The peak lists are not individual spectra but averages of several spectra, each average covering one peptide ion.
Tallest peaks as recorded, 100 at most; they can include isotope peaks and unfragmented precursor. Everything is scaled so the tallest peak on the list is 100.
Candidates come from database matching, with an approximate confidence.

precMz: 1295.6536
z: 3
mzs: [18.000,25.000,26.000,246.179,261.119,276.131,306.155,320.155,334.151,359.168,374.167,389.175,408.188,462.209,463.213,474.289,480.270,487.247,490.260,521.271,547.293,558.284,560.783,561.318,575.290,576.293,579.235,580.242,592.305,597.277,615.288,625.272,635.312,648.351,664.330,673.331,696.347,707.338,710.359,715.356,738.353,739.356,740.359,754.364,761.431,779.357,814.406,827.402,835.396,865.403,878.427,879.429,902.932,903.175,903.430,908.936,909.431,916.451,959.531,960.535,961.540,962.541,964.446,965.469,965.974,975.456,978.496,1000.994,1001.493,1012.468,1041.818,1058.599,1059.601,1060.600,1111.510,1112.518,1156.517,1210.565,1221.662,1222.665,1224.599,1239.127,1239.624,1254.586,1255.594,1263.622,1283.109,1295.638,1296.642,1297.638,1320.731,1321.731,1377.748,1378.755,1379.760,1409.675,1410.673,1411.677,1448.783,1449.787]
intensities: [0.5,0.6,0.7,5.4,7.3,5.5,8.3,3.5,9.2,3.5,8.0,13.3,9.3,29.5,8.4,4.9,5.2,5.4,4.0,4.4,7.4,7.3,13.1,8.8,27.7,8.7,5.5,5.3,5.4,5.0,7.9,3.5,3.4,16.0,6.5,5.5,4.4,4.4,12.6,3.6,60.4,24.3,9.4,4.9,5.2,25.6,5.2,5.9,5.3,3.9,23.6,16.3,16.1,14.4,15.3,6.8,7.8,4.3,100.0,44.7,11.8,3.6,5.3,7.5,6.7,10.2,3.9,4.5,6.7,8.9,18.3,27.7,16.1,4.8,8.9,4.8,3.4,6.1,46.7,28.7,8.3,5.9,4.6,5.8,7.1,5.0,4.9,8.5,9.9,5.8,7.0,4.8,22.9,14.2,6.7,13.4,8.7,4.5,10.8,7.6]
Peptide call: WFQLYPEFLANPFYIAGESYAGVYVPTLSSEVVK [0.99]
Stretches of unproven order: W1-F2, P6-E7, A10-N11, P12-I15, A16-Y20, P26-T27, E31-V32, V33-K34
What each peak is: y(2)+ at 246.179 | internal-YP at 261.119 | internal-FQ at 276.131 | a(2)+ at 306.155 | internal-GVY at 320.155 | b(2)+ at 334.151 | internal-NPF at 359.168 | internal-PEF at 374.167 | internal-PFY at 408.188 | b(3)+ at 462.209 | b(3)+ isotope at 463.213 | y(4)+ at 474.289 | y(9)++ at 480.270 | internal-PEFL at 487.247 | internal-PFYI at 521.271 | a(4)+ at 547.293 | internal-PEFLA at 558.284 | y(5)+ at 561.318 | b(4)+ at 575.290 | b(4)+ isotope at 576.293 | internal-PFYIA at 592.305 | internal-PTLSSE at 615.288 | y(6)+ at 648.351 | a(5)+ at 710.359 | b(5)+ at 738.353 | b(5)+ isotope at 739.356 | b(5)+ 2nd isotope at 740.359 | y(7)+ at 761.431 | y(9)+ at 959.531 | y(9)+ isotope at 960.535 | y(9)+ 2nd isotope at 961.540 | y(9)+ 3rd isotope at 962.541 | b(7)+ at 964.446 | y(19)++ at 978.496 | y(10)+ at 1058.599 | y(10)+ isotope at 1059.601 | y(10)+ 2nd isotope at 1060.600 | b(8)+ at 1111.510 | b(8)+ isotope at 1112.518 | y(11)+ at 1221.662 | y(11)+ isotope at 1222.665 | b(9)+ at 1224.599 | p+++ at 1295.638 | y(12)+ at 1320.731 | y(12)+ isotope at 1321.731 | y(13)+ at 1377.748 | y(13)+ isotope at 1378.755 | y(13)+ 2nd isotope at 1379.760 | b(11)+ at 1409.675 | b(11)+ isotope at 1410.673 | b(11)+ 2nd isotope at 1411.677 | y(14)+ at 1448.783 | y(14)+ isotope at 1449.787

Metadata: Derived from Zea mays. Fragment ions were generated by CID.